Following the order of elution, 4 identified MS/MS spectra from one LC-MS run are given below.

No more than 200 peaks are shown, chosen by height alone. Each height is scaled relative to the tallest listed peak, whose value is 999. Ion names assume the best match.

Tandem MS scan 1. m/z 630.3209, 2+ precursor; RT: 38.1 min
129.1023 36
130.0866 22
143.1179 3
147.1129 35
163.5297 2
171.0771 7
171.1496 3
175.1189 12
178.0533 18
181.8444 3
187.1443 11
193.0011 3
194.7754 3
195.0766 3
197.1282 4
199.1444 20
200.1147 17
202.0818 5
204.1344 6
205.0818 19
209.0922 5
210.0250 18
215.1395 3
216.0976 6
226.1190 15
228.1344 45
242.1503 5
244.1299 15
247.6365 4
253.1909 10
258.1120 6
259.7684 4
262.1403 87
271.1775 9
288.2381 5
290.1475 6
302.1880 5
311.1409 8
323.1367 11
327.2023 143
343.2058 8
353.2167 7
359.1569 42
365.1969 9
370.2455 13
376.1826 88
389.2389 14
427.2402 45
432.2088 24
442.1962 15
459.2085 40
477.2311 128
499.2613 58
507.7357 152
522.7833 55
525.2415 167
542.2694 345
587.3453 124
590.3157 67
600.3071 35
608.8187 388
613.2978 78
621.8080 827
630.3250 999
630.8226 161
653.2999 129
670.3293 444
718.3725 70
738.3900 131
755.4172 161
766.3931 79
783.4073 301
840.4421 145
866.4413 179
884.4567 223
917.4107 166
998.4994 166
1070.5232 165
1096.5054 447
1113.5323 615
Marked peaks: y1 +K at 147.1129 | y2 +D at 262.1403 | y3 +N at 376.1826 | y4 +T at 477.2311 | y5 +L at 590.3157 | y6 +Q at 718.3725 | b1 +(carb)-R at 200.1147 | b3 +QV at 427.2402 | b4 +D at 542.2694 | b5 +Q at 670.3293 | b6 +L at 783.4073 | b7 +T at 884.4567 | b8 +N at 998.4994 | b9 +D at 1113.5323 | y1-H2O at 129.1023 | y1-NH3 at 130.0866 | y2-H2O at 244.1299 | y3-NH3 at 359.1569 | b4-NH3 at 525.2415 | b5-NH3 at 653.2999 | b6-NH3 at 766.3931 | b7-H2O at 866.4413 | b9-NH3 at 1096.5054 | a6 at 755.4172 | parent-NH3++ at 621.8080 | parent++ at 630.3250 | int LT-CO at 187.1443 | int LT-H2O at 197.1282 | int LT at 215.1395 | int TN at 216.0976 | int QV at 228.1344 | int QL at 242.1503 | parent++ isotope at 630.8226
Candidate peptides:
1. (carb)-RQVDQLTNDK [fairly high, 85%]
2. something unlisted [very low, 15%]
Mods: carbamylation on the N-terminus | Protein match: Vimentin (VIM, P08670) | Order not fixed by the main ion series: Q2-V3

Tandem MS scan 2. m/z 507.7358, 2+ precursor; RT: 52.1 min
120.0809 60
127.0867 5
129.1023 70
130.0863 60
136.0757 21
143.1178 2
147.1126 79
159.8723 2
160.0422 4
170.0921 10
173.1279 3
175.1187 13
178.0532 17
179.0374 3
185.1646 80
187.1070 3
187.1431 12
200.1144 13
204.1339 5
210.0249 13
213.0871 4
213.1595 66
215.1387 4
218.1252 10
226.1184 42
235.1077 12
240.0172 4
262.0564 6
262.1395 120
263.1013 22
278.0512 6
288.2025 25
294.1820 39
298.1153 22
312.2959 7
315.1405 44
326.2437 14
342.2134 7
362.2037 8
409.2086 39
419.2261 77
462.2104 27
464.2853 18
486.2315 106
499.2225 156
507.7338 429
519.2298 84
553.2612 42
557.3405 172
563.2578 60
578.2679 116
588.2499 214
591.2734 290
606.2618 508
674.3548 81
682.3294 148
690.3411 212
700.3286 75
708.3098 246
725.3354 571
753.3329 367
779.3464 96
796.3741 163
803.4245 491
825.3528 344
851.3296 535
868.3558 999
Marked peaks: y1 +K at 147.1126 | y2 +D at 262.1395 | y3 +F at 409.2086 | y5 +GS at 553.2612 | y6 +F at 700.3286 | b1 +(carb)-R at 200.1144 | b2 +D at 315.1405 | b3 +F at 462.2104 | b4 +G at 519.2298 | b5 +S at 606.2618 | b6 +F at 753.3329 | b7 +D at 868.3558 | y1-H2O at 129.1023 | y1-NH3 at 130.0863 | b2-NH3 at 298.1153 | b5-H2O at 588.2499 | b7-NH3 at 851.3296 | a5 at 578.2679 | a6 at 725.3354 | parent-NH3++ at 499.2225 | parent++ at 507.7338 | int SF at 235.1077 | int DF at 263.1013 | immonium F at 120.0809
Candidate peptides:
1. (carb)-RDFGSFDK [fairly high, 85%]
2. something unlisted [very low, 15%]
Mods: carbamylation on the N-terminus | Protein match: Superoxide dismutase [Mn], mitochondrial (SOD2, P04179) | Order not fixed by the main ion series: none

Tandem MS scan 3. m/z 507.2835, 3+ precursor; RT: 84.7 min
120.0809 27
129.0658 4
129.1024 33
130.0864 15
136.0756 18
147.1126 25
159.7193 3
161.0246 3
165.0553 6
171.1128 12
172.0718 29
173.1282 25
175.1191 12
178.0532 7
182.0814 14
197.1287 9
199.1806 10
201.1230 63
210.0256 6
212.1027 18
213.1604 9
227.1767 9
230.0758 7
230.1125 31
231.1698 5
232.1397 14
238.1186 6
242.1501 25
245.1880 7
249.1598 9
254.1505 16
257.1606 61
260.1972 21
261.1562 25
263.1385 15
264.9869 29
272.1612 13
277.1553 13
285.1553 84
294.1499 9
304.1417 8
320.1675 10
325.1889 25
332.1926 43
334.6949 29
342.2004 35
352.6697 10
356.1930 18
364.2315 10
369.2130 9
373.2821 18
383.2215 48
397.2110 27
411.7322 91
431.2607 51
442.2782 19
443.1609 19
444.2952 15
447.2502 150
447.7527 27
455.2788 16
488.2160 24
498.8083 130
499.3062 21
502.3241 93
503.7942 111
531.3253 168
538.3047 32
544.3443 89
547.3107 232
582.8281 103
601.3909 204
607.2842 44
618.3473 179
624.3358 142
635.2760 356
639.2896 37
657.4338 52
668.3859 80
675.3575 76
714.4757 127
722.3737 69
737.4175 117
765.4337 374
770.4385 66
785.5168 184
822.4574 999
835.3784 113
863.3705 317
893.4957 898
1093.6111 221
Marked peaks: y1 +R at 175.1191 | y2 +G at 232.1397 | y4 +IV at 444.2952 | y5 +S at 531.3253 | y6 +H at 668.3859 | y6++ at 334.6949 | y7 +P at 765.4337 | y7++ at 383.2215 | y8 +G at 822.4574 | y8++ at 411.7322 | y9 +A at 893.4957 | y9++ at 447.2502 | y10++ +L at 503.7942 | y11 +S at 1093.6111 | y11++ at 547.3107 | y12++ +A at 582.8281 | y13++ +A at 618.3473 | b2 +(carb)-AG at 172.0718 | b3 +L at 285.1553 | b4 +A at 356.1930 | y11-H2O++ at 538.3047 | a3 at 257.1606 | int AG at 129.0658 | int GL at 171.1128 | int SL-CO at 173.1282 | int SL at 201.1230 | int AAS-H2O at 212.1027 | int IV at 213.1604 | int AAS at 230.1125 | int GLA at 242.1501 | int ASL-H2O at 254.1505 | int ASL at 272.1612 | y9++ isotope at 447.7527
Candidate peptides:
1. (carb)-AGLAASLAGPHSIVGR [fairly high, 85%]
2. something unlisted [very low, 15%]
Mods: carbamylation on the N-terminus | Protein match: Extracellular superoxide dismutase [Cu-Zn] (SOD3, P08294) | Order not fixed by the main ion series: A1-G2, I13-V14

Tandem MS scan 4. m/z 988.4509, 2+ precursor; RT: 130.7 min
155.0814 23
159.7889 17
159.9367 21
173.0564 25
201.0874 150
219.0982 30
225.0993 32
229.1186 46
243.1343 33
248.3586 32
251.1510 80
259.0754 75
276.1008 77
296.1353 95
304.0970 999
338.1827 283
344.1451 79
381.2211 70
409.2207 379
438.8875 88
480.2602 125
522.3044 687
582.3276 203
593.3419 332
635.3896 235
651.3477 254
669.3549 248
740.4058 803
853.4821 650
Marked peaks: y2 +EA at 219.0982 | y5 +HLI at 582.3276 | y6 +S at 669.3549 | y8 +LA at 853.4821 | b2 +DG at 173.0564 | b3 +M at 304.0970 | y2-H2O at 201.0874 | y6-H2O at 651.3477 | a3 at 276.1008 | int SH at 225.0993 | int LD at 229.1186 | int IE at 243.1343 | int HL at 251.1510 | int ASH at 296.1353 | int SHL at 338.1827 | int LDD at 344.1451 | int LASH at 409.2207
Candidate peptides:
1. DGMLDDEEFALASHLIEA [fairly high, 90%]
Mods: none | Protein match: EH domain-containing protein 2 (EHD2, Q9NZN4) | Order not fixed by the main ion series: D1-G2, L4-A10, L11-A12, H14-I16, E17-A18

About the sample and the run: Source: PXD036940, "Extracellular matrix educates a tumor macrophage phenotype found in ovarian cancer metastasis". Species of origin: Homo sapiens. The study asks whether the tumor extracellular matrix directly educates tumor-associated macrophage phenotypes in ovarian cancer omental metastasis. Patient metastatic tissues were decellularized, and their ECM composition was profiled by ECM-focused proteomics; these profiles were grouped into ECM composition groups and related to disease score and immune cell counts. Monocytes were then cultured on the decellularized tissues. Experimental condition: clinical group: ovarian cancer metastasis; extract: ECM enrichment, urea solubilization, trypsin digest. Cleavage enzyme: trypsin. The instrument used was Q Exactive.